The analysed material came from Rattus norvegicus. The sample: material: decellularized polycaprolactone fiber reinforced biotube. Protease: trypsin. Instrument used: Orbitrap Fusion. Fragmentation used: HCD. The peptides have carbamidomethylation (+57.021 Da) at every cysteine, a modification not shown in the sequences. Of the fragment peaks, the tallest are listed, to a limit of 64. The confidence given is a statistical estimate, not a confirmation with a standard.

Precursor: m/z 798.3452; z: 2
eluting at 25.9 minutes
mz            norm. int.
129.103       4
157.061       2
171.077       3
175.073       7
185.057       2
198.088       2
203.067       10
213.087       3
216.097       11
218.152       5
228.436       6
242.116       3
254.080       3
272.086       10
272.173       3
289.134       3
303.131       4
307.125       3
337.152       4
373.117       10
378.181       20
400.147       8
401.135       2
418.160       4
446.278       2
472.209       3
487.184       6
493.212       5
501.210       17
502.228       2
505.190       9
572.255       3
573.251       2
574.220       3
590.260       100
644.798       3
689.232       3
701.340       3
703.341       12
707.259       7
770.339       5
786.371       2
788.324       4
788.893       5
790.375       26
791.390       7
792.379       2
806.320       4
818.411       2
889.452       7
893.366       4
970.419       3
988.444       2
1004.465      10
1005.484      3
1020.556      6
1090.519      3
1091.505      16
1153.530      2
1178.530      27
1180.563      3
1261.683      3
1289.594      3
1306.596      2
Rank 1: DSSQSSDVSLPDCKA (very high)
Mods: only the fixed ones | Chemical formula: C62H102N18O29S | Mass error: -1.4 ppm | Bond coverage: 12 of 14
Annotation: [(175.073, "a2"), (185.057, "b2-H2O"), (198.088, "int. SQ-H2O"), (203.067, "b2"), (213.087, "int. PD"), (216.097, "int. SQ"), (218.152, "y2"), (272.086, "b3-H2O"), (289.134, "int. CK"), (303.131, "int. SSQ"), (373.117, "int. PDC"), (378.181, "y3"), (400.147, "b4-H2O"), (401.135, "b4-NH3"), (418.160, "b4"), (487.184, "b5-H2O"), (493.212, "y4"), (501.210, "int. PDCK"), (505.190, "b5"), (572.255, "y5-H2O"), (574.220, "b6-H2O"), (590.260, "y5"), (644.798, "y12-H2O++"), (689.232, "b7-H2O"), (703.341, "y6"), (707.259, "b7"), (790.375, "y7"), (806.320, "b8"), (889.452, "y8"), (893.366, "b9"), (1004.465, "y9"), (1091.505, "y10"), (1178.530, "y11"), (1306.596, "y12")]